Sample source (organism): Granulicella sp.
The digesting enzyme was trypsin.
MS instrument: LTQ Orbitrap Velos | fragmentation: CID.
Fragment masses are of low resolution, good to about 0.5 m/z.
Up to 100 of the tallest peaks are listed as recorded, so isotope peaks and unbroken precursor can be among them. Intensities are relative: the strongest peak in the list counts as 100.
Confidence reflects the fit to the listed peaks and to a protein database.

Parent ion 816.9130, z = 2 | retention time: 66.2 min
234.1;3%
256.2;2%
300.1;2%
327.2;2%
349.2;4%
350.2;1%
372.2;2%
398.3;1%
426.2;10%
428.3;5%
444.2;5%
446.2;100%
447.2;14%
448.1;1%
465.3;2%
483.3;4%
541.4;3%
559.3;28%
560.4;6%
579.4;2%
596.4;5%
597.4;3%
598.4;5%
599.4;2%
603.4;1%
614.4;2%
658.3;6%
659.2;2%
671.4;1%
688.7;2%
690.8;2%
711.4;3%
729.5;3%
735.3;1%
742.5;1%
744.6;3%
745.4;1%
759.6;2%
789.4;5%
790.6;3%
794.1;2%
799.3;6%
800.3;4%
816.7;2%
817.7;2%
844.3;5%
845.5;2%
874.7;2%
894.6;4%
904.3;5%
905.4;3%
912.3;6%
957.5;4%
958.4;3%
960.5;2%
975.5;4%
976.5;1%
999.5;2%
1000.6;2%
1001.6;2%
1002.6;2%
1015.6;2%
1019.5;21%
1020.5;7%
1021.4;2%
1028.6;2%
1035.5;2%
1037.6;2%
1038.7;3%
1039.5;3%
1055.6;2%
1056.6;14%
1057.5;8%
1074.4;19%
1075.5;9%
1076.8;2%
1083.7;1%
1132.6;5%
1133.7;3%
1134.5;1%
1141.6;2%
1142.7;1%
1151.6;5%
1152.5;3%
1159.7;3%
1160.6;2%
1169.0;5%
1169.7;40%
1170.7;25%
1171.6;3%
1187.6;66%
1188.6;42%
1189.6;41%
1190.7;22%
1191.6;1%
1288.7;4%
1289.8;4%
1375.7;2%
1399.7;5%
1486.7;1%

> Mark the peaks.
234.1: y2 +SK | 349.2: y3 +D | 446.2: y4 +P | 559.3: y5 +I | 658.3: y6 +V | 789.4: y7 +M | 904.3: y8 +D | 1019.5: y9 +D | 1132.6: y10 +L | 1288.7: y12 +VG | 1375.7: y13 +S | 444.2: b5 | 614.4: b7 +GL | 729.5: b8 +D | 844.3: b9 +D | 975.5: b10 +M | 1074.4: b11 +V | 1187.6: b12 +I | 1399.7: b14 +PD | 428.3: y4-H2O | 541.4: y5-H2O | 426.2: b5-H2O | 483.3: b6-H2O | 596.4: b7-H2O | 711.4: b8-H2O | 957.5: b10-H2O | 1056.6: b11-H2O | 1169.7: b12-H2O | 350.2: y3 M+1 | 447.2: y4 M+1 | 560.4: y5 M+1 | 659.2: y6 M+1 | 845.5: b9 M+1 | 905.4: y8 M+1 | 958.4: b10-H2O M+1 | 976.5: b10 M+1 | 1020.5: y9 M+1 | 1057.5: b11-H2O M+1 | 1075.5: b11 M+1 | 1133.7: y10 M+1 | 1170.7: b12-H2O M+1 | 1188.6: b12 M+1

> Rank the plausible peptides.
SGLSVGLDDMVIPDSK (99%)

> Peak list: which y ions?
y2, y3, y4, y5, y6, y7, y8, y9, y10, y12 and y13.

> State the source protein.
DNA-directed RNA polymerase subunit beta' (rpoC, A0A7W8E2M8, Granulicella aggregans), residues 645 to 660; the same sequence is also encoded elsewhere (other genes: 1).

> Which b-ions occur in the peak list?
b5, b7, b8, b9, b10, b11, b12 and b14.

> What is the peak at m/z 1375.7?
Identity of m/z 1375.7: y13 - the last 13 residues (SVGLDDMVIPDSK), charge 1+.